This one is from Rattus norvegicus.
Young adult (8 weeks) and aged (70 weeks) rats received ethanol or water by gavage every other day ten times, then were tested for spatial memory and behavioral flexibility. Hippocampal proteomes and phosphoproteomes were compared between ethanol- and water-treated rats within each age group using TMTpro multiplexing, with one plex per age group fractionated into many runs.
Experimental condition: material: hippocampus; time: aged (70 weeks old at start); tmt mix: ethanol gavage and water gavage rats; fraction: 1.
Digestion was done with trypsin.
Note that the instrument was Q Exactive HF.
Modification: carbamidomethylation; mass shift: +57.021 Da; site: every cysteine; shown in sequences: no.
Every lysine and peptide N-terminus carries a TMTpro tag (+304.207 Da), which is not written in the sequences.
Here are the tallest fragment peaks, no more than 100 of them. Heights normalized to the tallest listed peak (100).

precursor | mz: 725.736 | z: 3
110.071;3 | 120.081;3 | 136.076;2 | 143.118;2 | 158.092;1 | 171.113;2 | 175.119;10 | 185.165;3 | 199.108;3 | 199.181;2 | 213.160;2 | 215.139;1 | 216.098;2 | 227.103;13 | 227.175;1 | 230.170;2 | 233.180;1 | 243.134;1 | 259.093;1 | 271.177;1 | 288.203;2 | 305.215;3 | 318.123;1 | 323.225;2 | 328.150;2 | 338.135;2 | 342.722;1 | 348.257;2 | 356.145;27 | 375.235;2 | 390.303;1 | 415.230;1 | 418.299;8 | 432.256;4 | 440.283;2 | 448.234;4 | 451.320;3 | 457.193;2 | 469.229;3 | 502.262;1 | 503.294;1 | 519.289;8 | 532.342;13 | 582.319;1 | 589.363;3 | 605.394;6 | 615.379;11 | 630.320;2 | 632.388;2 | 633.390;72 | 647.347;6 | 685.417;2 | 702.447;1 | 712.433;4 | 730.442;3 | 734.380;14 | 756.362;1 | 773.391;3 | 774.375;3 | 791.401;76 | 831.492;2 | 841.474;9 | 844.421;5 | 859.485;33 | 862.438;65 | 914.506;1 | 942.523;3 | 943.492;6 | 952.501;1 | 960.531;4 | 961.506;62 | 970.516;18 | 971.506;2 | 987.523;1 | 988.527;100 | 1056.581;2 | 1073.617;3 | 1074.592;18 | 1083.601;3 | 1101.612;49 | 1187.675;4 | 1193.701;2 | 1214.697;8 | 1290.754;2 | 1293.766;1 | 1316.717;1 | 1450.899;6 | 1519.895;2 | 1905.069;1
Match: LNTPEELIVAGSQSGSIR
Confidence in the match: confident
Mods: only the fixed ones
Measured neutral mass: 2174.186 Da
Residues whose order the peaks leave open: none
What each peak is: 143.118 = internal VA-CO | 158.092 = y1-NH3 | 171.113 = internal VA | 175.119 = y1 | 185.165 = internal IV-CO | 199.108 = internal TP | 199.181 = internal LI-CO | 213.160 = internal IV | 215.139 = internal EL-CO | 216.098 = internal NT | 227.103 = internal PE | 227.175 = internal LI | 243.134 = internal EL | 259.093 = internal EE | 271.177 = y2-NH3 | 288.203 = y2 | 305.215 = whole tag | 328.150 = internal TPE | 338.135 = internal PEE-H2O | 356.145 = internal PEE | 375.235 = y3 | 390.303 = a1 | 415.230 = y4-NH3 | 418.299 = b1 | 432.256 = y4 | 457.193 = internal TPEE | 469.229 = internal PEEL | 502.262 = y5-NH3 | 519.289 = y5 | 532.342 = b2 | 605.394 = a3 | 615.379 = b3-H2O | 630.320 = y6-NH3 | 633.390 = b3 | 647.347 = y6 | 702.447 = a4 | 712.433 = b4-H2O | 730.442 = b4 | 734.380 = y7 | 773.391 = y8-H2O | 774.375 = y8-NH3 | 791.401 = y8 | 831.492 = a5 | 841.474 = b5-H2O | 844.421 = y9-H2O | 859.485 = b5 | 862.438 = y9 | 943.492 = y10-H2O | 960.531 = a6 | 961.506 = y10 | 970.516 = b6-H2O | 971.506 = b6-NH3 | 988.527 = b6 | 1056.581 = y11-H2O | 1073.617 = a7 | 1074.592 = y11 | 1083.601 = b7-H2O | 1101.612 = b7 | 1187.675 = y12 | 1214.697 = b8 | 1316.717 = y13